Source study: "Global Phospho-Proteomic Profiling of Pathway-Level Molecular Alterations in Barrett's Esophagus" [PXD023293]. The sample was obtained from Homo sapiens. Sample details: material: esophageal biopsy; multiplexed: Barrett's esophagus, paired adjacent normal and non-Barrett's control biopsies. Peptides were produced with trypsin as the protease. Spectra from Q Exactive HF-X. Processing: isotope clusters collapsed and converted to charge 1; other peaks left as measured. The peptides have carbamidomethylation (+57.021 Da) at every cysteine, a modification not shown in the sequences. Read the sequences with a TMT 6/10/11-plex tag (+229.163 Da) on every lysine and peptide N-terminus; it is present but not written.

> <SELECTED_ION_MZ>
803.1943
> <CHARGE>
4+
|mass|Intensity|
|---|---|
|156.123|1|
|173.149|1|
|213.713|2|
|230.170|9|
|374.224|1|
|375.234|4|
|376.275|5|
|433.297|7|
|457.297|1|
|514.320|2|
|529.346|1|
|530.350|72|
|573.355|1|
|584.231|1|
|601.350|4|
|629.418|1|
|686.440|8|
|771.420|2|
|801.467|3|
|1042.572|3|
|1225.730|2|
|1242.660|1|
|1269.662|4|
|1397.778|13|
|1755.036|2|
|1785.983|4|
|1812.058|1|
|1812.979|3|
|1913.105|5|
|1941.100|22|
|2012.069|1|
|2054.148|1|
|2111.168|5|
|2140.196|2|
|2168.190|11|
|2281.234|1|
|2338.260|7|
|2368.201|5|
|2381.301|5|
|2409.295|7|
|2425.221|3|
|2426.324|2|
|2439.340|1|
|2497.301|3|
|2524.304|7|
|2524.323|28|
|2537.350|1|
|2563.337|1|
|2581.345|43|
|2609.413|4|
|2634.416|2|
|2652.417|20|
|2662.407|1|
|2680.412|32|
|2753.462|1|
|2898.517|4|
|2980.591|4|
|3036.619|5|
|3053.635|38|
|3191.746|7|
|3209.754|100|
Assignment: GGLGSP(+15.99)GPKGDKGEP(+15.99)GGP(+15.99)GADGVPGK (prob. 75%)
Measured neutral mass: 3208.748 Da
Explained peaks: 376.275 y1+ +K; 433.297 y2+ +G; 530.350 y3+ +P; 629.418 y4+ +V; 686.440 y5+ +G; 801.467 y6+ +D; 1042.572 y9+ +P(+15.99)GA; 1269.662 y12+ +P(+15.99)GG; 1812.979 y15+ +KGE; 2439.340 y19+; 2609.413 y21+ +P(+15.99)G; 2753.462 y23+ +GS; 457.297 b3+ +GGL; 514.320 b4+ +G; 601.350 b5+ +S; 771.420 b7+ +P(+15.99)G; 1225.730 b9+ +PK; 1397.778 b11+ +GD; 1755.036 b12+ +K; 1812.058 b13+ +G; 1941.100 b14+ +E; 2054.148 b15+ +P(+15.99); 2111.168 b16+ +G; 2168.190 b17+ +G; 2281.234 b18+ +P(+15.99); 2338.260 b19+ +G; 2409.295 b20+ +A; 2524.323 b21+ +D; 2581.345 b22+ +G; 2680.412 b23+ +V; 2563.337 b22-H2O+; 2662.407 b23-H2O+; 573.355 a5+; 1913.105 a14+; 2140.196 a17+; 2381.301 a20+; 2652.417 a23+; 3209.754 parent+; 230.170 whole tag